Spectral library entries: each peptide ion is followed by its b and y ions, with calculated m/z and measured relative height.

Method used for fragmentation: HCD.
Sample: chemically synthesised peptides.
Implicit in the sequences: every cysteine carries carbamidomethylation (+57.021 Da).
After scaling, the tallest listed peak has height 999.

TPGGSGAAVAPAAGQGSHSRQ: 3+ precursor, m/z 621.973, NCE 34
BEGIN PEAKS
147.076 ... 19 y1
199.108 ... 124 b2
256.129 ... 60 b3
264.138 ... 61 y4++
303.178 ... 41 y2
307.654 ... 39 y5++
313.151 ... 56 b4
336.165 ... 85 y6++
390.210 ... 198 y3
400.183 ... 59 b5
428.705 ... 160 y8++
457.204 ... 12 b6
464.223 ... 255 y9++
499.742 ... 70 y10++
527.268 ... 160 y4
528.241 ... 103 b7
548.268 ... 999 y11++
583.787 ... 311 y12++
599.278 ... 435 b8
614.300 ... 142 y5
633.321 ... 56 y13++
668.839 ... 62 y14++
671.322 ... 554 y6
698.347 ... 320 b9
704.358 ... 19 y15++
732.869 ... 22 y16++
769.384 ... 360 b10
776.385 ... 14 y17++
781.371 ... 29 b19++
799.381 ... 201 y7
804.896 ... 24 y18++
833.406 ... 59 y19++
856.402 ... 614 y8
881.933 ... 15 y20++
927.439 ... 407 y9
937.474 ... 39 b12
998.476 ... 249 y10
1008.511 ... 10 b13
1065.532 ... 12 b14
1095.529 ... 781 y11
1166.566 ... 214 y12
1265.635 ... 39 y13
1336.672 ... 19 y14
END PEAKS

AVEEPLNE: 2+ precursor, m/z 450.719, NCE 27
BEGIN PEAKS
148.060 ... 999 y1
171.113 ... 964 b2
262.103 ... 972 y2
300.155 ... 499 b3
429.198 ... 722 b4
472.240 ... 983 y4
526.251 ... 593 b5
639.335 ... 340 b6
753.378 ... 61 b7
END PEAKS

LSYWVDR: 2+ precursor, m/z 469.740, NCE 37
BEGIN PEAKS
175.119 ... 995 y1
201.123 ... 180 b2
290.146 ... 203 y2
389.214 ... 628 y3
575.294 ... 999 y4
738.357 ... 648 y5
825.389 ... 758 y6
END PEAKS

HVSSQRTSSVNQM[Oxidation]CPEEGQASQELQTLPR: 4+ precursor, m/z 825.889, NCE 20
BEGIN PEAKS
175.119 ... 58 y1
237.135 ... 35 b2
272.172 ... 999 y2
364.227 ... 37 y6++
385.256 ... 291 y3
442.223 ... 41 b8++
486.303 ... 365 y4
492.777 ... 49 y8++
535.273 ... 118 b10++
536.293 ... 93 y9++
571.812 ... 58 y10++
592.294 ... 55 b11++
614.362 ... 379 y5
615.605 ... 37 b16+++
656.324 ... 62 b12++
658.620 ... 56 b17+++
664.352 ... 33 y12++
677.627 ... 62 b18+++
720.313 ... 85 b19+++
727.446 ... 274 y6
729.841 ... 155 b13++
743.992 ... 467 b20+++
773.003 ... 45 b21+++
809.857 ... 545 b14++
856.489 ... 261 y7
858.703 ... 271 b23+++
896.398 ... 60 b24+++
922.904 ... 249 b16++
972.766 ... 250 b26+++
984.547 ... 153 y8
987.426 ... 233 b17++
1015.936 ... 75 b18++
1071.579 ... 280 y9
1079.966 ... 248 b19++
1115.484 ... 275 b20++
1142.616 ... 160 y10
1159.000 ... 95 b21++
1223.030 ... 81 b22++
1287.551 ... 162 b23++
1344.093 ... 72 b24++
END PEAKS

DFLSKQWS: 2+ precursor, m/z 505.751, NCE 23
BEGIN PEAKS
106.050 ... 25 y1
263.103 ... 999 b2
292.129 ... 132 y2
374.703 ... 168 y6++
376.187 ... 131 b3
420.188 ... 92 y3
448.237 ... 21 y7++
453.229 ... 33 b7++
463.219 ... 55 b4
548.283 ... 171 y4
591.314 ... 47 b5
635.315 ... 978 y5
719.372 ... 253 b6
748.399 ... 866 y6
905.452 ... 77 b7
END PEAKS

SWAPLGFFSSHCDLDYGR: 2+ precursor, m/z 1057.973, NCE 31
BEGIN PEAKS
175.119 ... 84 y1
232.140 ... 66 y2
274.119 ... 493 b2
345.156 ... 173 b3
395.204 ... 655 y3
442.208 ... 64 b4
510.231 ... 95 y4
555.293 ... 27 b5
561.735 ... 21 y9++
605.251 ... 26 y10++
612.314 ... 23 b6
623.315 ... 245 y5
678.786 ... 68 y11++
738.342 ... 88 y6
752.320 ... 74 y12++
759.382 ... 20 b7
780.830 ... 279 y13++
837.372 ... 96 y14++
885.899 ... 999 y15++
898.372 ... 190 y7
906.451 ... 13 b8
921.417 ... 319 y16++
1035.431 ... 184 y8
1122.463 ... 163 y9
1209.495 ... 301 y10
1356.564 ... 276 y11
1377.604 ... 70 b12
1503.632 ... 129 y12
1560.654 ... 148 y13
1673.738 ... 37 y14
1720.742 ... 13 b15
1770.790 ... 89 y15
END PEAKS

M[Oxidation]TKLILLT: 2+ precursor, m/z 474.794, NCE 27
BEGIN PEAKS
120.066 ... 292 y1
233.150 ... 254 y2
249.090 ... 18 b2
302.180 ... 12 b5++
346.234 ... 12 y3
358.722 ... 93 b6++
377.185 ... 18 b3
415.264 ... 24 b7++
459.318 ... 5 y4
490.269 ... 62 b4
603.353 ... 322 b5
700.497 ... 18 y6
716.438 ... 999 b6
801.544 ... 33 y7
829.522 ... 178 b7
END PEAKS

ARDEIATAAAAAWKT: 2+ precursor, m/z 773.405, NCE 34
BEGIN PEAKS
120.066 ... 44 y1
228.146 ... 42 b2
248.160 ... 567 y2
343.172 ... 61 b3
379.196 ... 51 b7++
414.714 ... 320 b8++
434.240 ... 127 y3
450.233 ... 543 b9++
472.215 ... 111 b4
485.751 ... 307 b10++
505.277 ... 58 y4
521.270 ... 80 b11++
556.788 ... 9 b12++
576.314 ... 36 y5
585.299 ... 58 b5
647.351 ... 19 y6
649.828 ... 67 b13++
656.336 ... 96 b6
713.875 ... 9 b14++
718.388 ... 15 y7
757.384 ... 91 b7
828.421 ... 198 b8
890.473 ... 13 y9
899.458 ... 232 b9
961.510 ... 9 y10
970.495 ... 293 b10
1041.532 ... 443 b11
1112.569 ... 999 b12
1298.649 ... 315 b13
END PEAKS

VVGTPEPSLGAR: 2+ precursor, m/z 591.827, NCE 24
BEGIN PEAKS
175.119 ... 5 y1
199.144 ... 351 b2
256.166 ... 73 b3
300.677 ... 4 y6++
303.178 ... 12 y3
357.213 ... 387 b4
413.725 ... 315 y8++
416.262 ... 4 y4
454.266 ... 3 b5
464.248 ... 60 y9++
492.759 ... 24 y10++
503.294 ... 4 y5
542.293 ... 44 y11++
600.346 ... 125 y6
729.389 ... 20 y7
826.442 ... 999 y8
880.477 ... 2 b9
927.489 ... 22 y9
984.511 ... 393 y10
1008.536 ... 1 b11
1083.579 ... 7 y11
END PEAKS

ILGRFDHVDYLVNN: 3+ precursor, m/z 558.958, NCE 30
BEGIN PEAKS
133.061 ... 262 y1
227.175 ... 17 b2
247.104 ... 142 y2
346.172 ... 10 y3
420.230 ... 70 b7++
440.298 ... 5 b4
469.764 ... 68 b8++
527.277 ... 675 b9++
608.809 ... 999 b10++
665.351 ... 466 b11++
702.393 ... 21 b6
714.885 ... 74 b12++
771.907 ... 33 b13++
839.452 ... 41 b7
938.521 ... 22 b8
1053.548 ... 24 b9
1216.611 ... 23 b10
1329.695 ... 7 b11
END PEAKS

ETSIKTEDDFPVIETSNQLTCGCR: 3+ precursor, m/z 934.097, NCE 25
BEGIN PEAKS
175.119 ... 296 y1
231.098 ... 101 b2
392.171 ... 424 y3
510.230 ... 132 b9++
552.202 ... 402 y4
632.291 ... 516 b11++
653.249 ... 999 y5
681.825 ... 262 b12++
738.367 ... 287 b13++
766.333 ... 580 y6
789.399 ... 207 b7
802.888 ... 223 b14++
817.885 ... 429 y14++
853.412 ... 208 b15++
894.392 ... 496 y7
1008.435 ... 501 y8
1017.979 ... 185 b18++
1019.453 ... 169 b9
1095.467 ... 511 y9
1166.521 ... 655 b10
1196.515 ... 572 y10
1325.557 ... 526 y11
1362.642 ... 501 b12
1438.641 ... 289 y12
END PEAKS

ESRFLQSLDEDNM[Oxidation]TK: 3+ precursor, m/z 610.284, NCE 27
BEGIN PEAKS
147.113 ... 46 y1
248.160 ... 43 y2
317.171 ... 9 b5++
373.183 ... 25 b3
381.201 ... 73 b6++
395.196 ... 26 y3
424.717 ... 136 b7++
434.671 ... 38 y7++
481.259 ... 11 b8++
491.213 ... 30 y8++
509.239 ... 131 y4
520.251 ... 39 b4
534.729 ... 12 y9++
538.772 ... 22 b9++
598.759 ... 10 y10++
624.266 ... 219 y5
633.336 ... 185 b5
753.308 ... 316 y6
761.394 ... 244 b6
791.346 ... 10 b13++
806.885 ... 20 y13++
848.426 ... 368 b7
850.401 ... 36 y14++
868.335 ... 999 y7
961.510 ... 63 b8
981.419 ... 120 y8
1068.451 ... 179 y9
1076.537 ... 45 b9
END PEAKS

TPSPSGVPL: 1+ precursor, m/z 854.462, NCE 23
BEGIN PEAKS
199.108 ... 4 b2
229.155 ... 24 y2
286.140 ... 4 b3
328.223 ... 4 y3
383.193 ... 4 b4
470.225 ... 12 b5
527.246 ... 22 b6
569.329 ... 94 y6
626.314 ... 999 b7
656.361 ... 46 y7
723.367 ... 13 b8
753.414 ... 8 y8
END PEAKS